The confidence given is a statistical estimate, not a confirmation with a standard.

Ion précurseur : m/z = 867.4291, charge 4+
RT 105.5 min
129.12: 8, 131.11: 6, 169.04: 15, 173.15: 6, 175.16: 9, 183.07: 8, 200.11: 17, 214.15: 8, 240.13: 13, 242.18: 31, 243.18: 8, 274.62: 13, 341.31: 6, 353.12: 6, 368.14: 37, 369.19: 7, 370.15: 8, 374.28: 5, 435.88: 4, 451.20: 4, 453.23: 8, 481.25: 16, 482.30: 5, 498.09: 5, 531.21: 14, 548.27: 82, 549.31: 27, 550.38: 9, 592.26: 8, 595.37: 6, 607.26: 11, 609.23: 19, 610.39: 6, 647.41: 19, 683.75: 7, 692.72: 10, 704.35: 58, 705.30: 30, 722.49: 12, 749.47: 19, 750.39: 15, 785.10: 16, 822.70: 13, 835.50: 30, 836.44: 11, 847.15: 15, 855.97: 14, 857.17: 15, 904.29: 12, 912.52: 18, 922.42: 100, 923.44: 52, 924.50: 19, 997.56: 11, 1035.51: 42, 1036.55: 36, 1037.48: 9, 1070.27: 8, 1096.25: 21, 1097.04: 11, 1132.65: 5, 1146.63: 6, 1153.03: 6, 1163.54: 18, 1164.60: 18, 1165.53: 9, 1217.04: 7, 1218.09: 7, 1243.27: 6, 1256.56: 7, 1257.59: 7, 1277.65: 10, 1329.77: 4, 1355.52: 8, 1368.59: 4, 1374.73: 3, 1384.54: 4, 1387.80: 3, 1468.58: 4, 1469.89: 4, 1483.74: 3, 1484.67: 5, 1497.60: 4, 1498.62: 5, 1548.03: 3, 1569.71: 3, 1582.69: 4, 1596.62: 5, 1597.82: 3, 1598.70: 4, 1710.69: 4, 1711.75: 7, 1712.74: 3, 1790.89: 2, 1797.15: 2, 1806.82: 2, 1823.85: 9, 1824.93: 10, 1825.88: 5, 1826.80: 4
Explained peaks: 922.42 y8, 548.27 y4, 704.35 y6 or b6, 923.44 y8 13C, 1035.51 y9, 242.18 b2, 835.50 y7, 549.31 y4 13C, 1096.25 b20++, 647.41 y5, 749.47 b13++, 912.52 b16++, 1163.54 y10, 531.21 y4-NH3, 855.97 b15++, 822.70 y15++, 274.62 y4++, 607.26 b5, 836.44 y7 13C, 1824.93 b16 13C, 1823.85 b16, 175.16 y1, 453.23 b4-NH3, 214.15 a2, 1217.04 b22++, 341.31 b3, 1146.63 y10-NH3, 1153.03 b21++, 1596.62 b14, 1497.60 b13, 451.20 y3, 1710.69 b15, 1806.82 b16-NH3
Possible identities:
- LQVEHPCTEM[Oxidation]ICD[Dehydrated]VNLPAAQLQISMGVPLYR (likely)
- LQVEHPCT[Dehydrated]EM[Oxidation]ICDVNLPAAQLQISMGVPLYR (unlikely)
These differ only in where the modification sits.
Neutral mass: 3465.687 Da

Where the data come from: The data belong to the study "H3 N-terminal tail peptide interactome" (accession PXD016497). This one is from Xenopus laevis. The peptides result from digestion with trypsin. Spectra from Orbitrap Fusion, fragmentation method HCD. The fragment scans are low resolution (about ±0.5 m/z).